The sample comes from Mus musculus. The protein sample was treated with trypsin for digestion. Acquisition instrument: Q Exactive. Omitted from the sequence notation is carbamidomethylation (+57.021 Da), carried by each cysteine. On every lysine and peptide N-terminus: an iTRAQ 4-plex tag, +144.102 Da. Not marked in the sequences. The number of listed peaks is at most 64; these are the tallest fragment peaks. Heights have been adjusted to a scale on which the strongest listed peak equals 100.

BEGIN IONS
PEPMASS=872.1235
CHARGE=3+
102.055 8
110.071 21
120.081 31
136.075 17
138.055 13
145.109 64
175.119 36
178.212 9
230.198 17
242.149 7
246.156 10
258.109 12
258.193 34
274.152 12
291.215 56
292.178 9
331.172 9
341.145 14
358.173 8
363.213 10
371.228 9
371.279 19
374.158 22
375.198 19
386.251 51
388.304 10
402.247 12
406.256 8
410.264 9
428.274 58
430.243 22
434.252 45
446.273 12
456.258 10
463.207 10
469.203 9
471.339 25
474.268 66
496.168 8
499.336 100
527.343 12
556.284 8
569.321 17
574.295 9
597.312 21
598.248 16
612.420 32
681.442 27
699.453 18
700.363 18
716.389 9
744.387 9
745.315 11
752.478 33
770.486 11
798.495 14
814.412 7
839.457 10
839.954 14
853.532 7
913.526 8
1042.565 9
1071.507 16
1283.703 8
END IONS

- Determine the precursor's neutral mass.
  2613.349 Da, where the mass equals 3 times (m/z − 1.00728).

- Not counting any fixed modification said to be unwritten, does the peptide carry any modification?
  Modifications to report: none.

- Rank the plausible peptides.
  ETVPENQEFILQEDGTLVHK (confidence 99%)

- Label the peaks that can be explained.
  291.215  y1
428.274  y2
527.343  y3
798.495  y6
913.526  y7
1042.565  y8
1283.703  y10
274.152  b1
375.198  b2
474.268  b3
700.363  b5
814.412  b6
1071.507  b8
410.264  y2-H2O
456.258  b3-H2O
246.156  a1
446.273  a3
341.145  int. PEN
371.228  int. GTLV
469.203  int. PENQ
598.248  int. PENQE
745.315  int. PENQEF
102.055  imm(E)
110.071  imm(H)
120.081  imm(F)
145.109  cleaved tag

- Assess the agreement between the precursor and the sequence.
  Calc. m/z 872.1249, error -1.6 ppm.

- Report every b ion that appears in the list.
  b1, b2, b3, b5, b6 and b8.